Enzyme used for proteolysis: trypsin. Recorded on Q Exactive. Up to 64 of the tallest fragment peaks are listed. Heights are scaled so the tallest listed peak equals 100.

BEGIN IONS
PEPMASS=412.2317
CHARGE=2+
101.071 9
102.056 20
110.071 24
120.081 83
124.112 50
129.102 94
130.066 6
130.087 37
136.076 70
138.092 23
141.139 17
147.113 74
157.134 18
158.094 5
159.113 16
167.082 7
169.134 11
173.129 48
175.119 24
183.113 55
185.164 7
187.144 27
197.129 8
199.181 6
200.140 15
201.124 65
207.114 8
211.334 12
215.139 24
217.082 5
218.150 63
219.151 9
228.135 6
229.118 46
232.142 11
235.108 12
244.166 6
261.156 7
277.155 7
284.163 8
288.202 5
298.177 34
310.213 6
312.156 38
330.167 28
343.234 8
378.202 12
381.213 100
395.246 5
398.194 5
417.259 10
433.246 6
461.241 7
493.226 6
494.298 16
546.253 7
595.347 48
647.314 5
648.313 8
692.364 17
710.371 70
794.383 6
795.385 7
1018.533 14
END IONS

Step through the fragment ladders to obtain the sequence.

Precursor m/z = 412.2317, charge = 2+, neutral mass = 822.449 Da.

y ions read from the C-terminal end; the starting point is water plus a proton (19.018):
y1 147.113: +128.095 = K
y2 218.150: +71.037 = A
y3 381.213: +163.063 = Y
y4 494.298: +113.085 = L/I
y5 595.347: +101.049 = T
y6 710.371: +115.024 = a mass that would fit D
Last y ion to MH+: 113.09 = L/I

Start at 1.007 (a proton) and follow the b series from the N-terminus:
b2 229.118: +228.111 = tentatively D + L/I, or E + V, or M + P, order unknown
b3 330.167: +101.049 = T

So far the sequence reads L(115.024 Da)TLYAK, with masses in place of the unread parts. I and L are not distinguished.

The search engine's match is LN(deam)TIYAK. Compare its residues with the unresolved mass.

115.024 = N(deam) (calculated 115.027)
Peptide mass: 822.449 Da (calculated).

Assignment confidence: near certain, 99%
Identified fragments: {"129.102": "y1-H2O+", "130.087": "y1-NH3+", "136.076": "imm Y", "147.113": "y1+", "187.144": "int TI-CO", "197.129": "int TI-H2O", "200.140": "y2-H2O+", "201.124": "a2+", "207.114": "int YA-CO", "215.139": "int TI", "217.082": "int N(deam)T", "218.150": "y2+", "219.151": "y2+ M+1", "229.118": "b2+", "235.108": "int YA", "277.155": "int IY", "298.177": "y5++", "312.156": "b3-H2O+", "330.167": "b3+", "378.202": "int TIY", "381.213": "y3+", "494.298": "y4+", "595.347": "y5+", "692.364": "y6-H2O+", "710.371": "y6+"}